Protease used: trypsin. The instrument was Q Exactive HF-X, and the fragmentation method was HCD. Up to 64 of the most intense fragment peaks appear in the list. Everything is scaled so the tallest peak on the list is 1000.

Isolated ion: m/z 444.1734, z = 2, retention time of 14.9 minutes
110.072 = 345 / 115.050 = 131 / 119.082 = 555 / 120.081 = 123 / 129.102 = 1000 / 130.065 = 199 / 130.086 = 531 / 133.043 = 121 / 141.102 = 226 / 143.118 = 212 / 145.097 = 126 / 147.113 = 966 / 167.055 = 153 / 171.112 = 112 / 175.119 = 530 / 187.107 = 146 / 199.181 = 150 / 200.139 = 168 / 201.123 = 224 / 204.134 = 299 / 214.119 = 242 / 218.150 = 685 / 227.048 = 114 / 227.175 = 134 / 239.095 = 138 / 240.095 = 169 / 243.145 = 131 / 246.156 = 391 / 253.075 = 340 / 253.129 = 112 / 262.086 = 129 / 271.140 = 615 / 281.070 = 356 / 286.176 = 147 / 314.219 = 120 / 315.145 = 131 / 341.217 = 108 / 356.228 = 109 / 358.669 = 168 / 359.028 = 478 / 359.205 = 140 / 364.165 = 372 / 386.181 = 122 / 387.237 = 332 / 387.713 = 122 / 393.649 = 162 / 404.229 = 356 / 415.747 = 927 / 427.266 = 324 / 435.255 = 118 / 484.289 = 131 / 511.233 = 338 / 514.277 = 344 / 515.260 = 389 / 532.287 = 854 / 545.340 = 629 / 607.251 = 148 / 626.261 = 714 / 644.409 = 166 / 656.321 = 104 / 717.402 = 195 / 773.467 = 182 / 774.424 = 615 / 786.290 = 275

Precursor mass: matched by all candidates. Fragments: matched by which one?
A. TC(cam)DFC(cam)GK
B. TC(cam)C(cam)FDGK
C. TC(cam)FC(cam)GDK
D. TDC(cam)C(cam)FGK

Best fit: A
The b and y ions that match come to 8 for A, 6 for B, 6 for C and 5 for D.

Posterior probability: 99%
What each peak is: imm F 120.081; y1-H2O 129.102; y1-NH3 130.086; imm C(cam) 133.043; y1 147.113; y2-NH3 187.107; y2 204.134; b2 262.086; y3 364.165; y6^2+ 393.649; y4 511.233; y5 626.261; y6 786.290